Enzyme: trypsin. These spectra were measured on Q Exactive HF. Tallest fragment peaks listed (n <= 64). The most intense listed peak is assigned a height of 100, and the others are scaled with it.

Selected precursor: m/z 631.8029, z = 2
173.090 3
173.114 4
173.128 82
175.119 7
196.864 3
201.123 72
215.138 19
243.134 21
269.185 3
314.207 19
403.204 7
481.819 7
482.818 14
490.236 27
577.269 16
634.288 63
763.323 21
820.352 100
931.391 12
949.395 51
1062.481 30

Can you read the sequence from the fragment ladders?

Neutral mass 1261.591 Da (precursor m/z 631.8029, 2+).

y ladder, starting at 19.018 for water plus a proton, read from the C-terminus:
y1 175.119: +156.101 = R
y ion 403.204: +228.085 = a gap that could be M + P, or N + N
y ion 490.236: +87.032 = S
y ion 577.269: +87.033 = S
y ion 634.288: +57.019 = G
y ion 820.352: +186.064 = a gap that could be W, or A + D, or E + G
y ion 949.395: +129.043 = E
y ion 1062.481: +113.086 = L/I
From: last y ion; to: whole peptide (MH+); difference: 200.12 = a gap that could be L/I + S, or T + V

b ladder from the N-terminus, baseline proton = 1.007:
b2 201.123: +200.116 = a gap that could be L/I + S, or T + V
b3 314.207: +113.084 = L/I

These steps get as far as (200.116 Da)LE(186.064 Da)GSS(228.085 Da)R, leaving the gaps open. Any L could be I.

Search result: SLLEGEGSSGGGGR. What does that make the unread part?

200.116: SL, 200.116 by calculation
186.064: GE, 186.064 by calculation
228.085: GGGG, 228.086 by calculation
The peptide's calculated mass is 1261.590 Da.

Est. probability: 0.99
Ions assigned:
- 173.128: a2
- 175.119: y1
- 201.123: b2
- 215.138: internal-LE-28
- 243.134: internal-LE
- 314.207: b3
- 403.204: y5
- 490.236: y6
- 577.269: y7
- 634.288: y8
- 820.352: y10
- 931.391: y11-18
- 949.395: y11
- 1062.481: y12